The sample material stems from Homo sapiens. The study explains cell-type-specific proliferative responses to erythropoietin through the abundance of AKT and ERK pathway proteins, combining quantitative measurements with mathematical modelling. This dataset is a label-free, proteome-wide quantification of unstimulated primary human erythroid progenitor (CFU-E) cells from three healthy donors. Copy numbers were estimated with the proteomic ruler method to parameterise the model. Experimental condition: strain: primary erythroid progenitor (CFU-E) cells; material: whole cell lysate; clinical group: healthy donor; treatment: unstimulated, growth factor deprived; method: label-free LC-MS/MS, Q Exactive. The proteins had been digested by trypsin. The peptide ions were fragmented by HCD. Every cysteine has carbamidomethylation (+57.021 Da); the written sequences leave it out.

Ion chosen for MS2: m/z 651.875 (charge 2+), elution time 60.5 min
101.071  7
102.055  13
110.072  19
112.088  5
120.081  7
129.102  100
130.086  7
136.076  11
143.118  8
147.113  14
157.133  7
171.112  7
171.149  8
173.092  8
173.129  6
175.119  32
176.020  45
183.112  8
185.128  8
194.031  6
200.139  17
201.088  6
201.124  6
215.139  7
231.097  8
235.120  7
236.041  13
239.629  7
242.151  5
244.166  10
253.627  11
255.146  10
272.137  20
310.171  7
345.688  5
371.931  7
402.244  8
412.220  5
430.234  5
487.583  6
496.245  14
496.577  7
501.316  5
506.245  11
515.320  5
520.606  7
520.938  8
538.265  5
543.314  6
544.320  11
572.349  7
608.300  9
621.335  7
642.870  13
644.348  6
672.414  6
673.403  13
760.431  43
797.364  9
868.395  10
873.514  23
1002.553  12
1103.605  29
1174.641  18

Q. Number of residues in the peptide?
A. Number of residues: 12.

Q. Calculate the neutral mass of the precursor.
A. With 1.00728 as the proton mass, (m/z − 1.00728) × 2 = 1301.735 Da.

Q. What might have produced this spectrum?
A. KATEISTAVVQR (confidence 99%)

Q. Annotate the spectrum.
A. 101.071 [imm Q], 102.055 [imm E], 112.088 [imm R-NH3], 175.119 [y1], 183.112 [b2-NH3], 200.139 [b2], 402.244 [y3], 412.220 [b4-H2O], 430.234 [b4], 501.316 [y4], 515.320 [a5], 543.314 [b5], 572.349 [y5], 642.870 [precursor-H2O++], 673.403 [y6], 760.431 [y7], 873.514 [y8], 1002.553 [y9], 1103.605 [y10], 1174.641 [y11]

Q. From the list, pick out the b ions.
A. b2, b4 and b5.

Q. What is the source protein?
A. Formin-binding protein 4 (FNBP4, Q8N3X1), residues 792 to 803.

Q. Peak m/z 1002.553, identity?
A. m/z 1002.553 is y9: the last 9 residues (EISTAVVQR), charge 1+.